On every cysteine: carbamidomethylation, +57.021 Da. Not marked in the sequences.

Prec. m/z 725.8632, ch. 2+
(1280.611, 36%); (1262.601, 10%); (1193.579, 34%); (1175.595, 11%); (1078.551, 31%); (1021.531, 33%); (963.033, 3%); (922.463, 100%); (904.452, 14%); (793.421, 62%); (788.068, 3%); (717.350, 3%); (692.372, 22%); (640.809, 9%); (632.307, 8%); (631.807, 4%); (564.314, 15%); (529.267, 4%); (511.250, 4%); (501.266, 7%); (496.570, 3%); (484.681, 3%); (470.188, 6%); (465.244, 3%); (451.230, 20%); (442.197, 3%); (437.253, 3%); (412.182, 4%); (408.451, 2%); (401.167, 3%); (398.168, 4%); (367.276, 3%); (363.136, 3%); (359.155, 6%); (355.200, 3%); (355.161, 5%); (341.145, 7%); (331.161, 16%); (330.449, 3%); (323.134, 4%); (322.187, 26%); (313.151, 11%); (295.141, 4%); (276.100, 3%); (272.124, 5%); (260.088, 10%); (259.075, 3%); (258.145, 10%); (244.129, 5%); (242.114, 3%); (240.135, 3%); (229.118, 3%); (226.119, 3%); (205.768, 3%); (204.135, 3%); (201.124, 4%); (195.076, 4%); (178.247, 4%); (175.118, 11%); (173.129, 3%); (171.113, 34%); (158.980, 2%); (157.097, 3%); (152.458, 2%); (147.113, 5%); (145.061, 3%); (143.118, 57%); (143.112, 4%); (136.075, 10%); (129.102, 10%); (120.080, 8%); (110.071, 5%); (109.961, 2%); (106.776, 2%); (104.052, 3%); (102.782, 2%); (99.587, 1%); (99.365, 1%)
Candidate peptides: {"GLSN(+0.98)GVETQLEFR": "confident, 99%"}
Calculated monoisotopic mass: 1449.7100 Da | Mass error: +1.3 ppm | Intensity explained: 77% | Observed mass: 1449.712 Da
Marked peaks:
mz,ion
175.118,y1
322.187,y2
451.230,y3
564.314,y4
692.372,y5
793.421,y6
922.463,y7
1021.531,y8
1078.551,y9
1193.579,y10
1280.611,y11
640.809,y11²⁺
171.113,b2
258.145,b3
904.452,y7-H2O
1262.601,y11-H2O
631.807,y11-H2O²⁺
240.135,b3-H2O
355.161,b4-H2O
412.182,b5-H2O
511.250,b6-H2O
143.118,a2
717.350,p-NH3²⁺
129.102,GV-CO internal
157.097,GV internal
173.129,LS-CO internal
201.124,LS internal
229.118,VE internal
260.088,SN(+0.98)G internal
272.124,N(+0.98)GV internal
341.145,ETQ-H2O internal
359.155,ETQ internal
401.167,N(+0.98)GVE internal
120.080,imm(F)

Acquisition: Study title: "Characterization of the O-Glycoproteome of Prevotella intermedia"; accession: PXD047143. Biological source: Prevotella intermedia ATCC 25611 = DSM 20706. Conditions of this sample: strain: ATCC 25611. Proteolysis was carried out with trypsin. Instrument of acquisition: Orbitrap Fusion Lumos.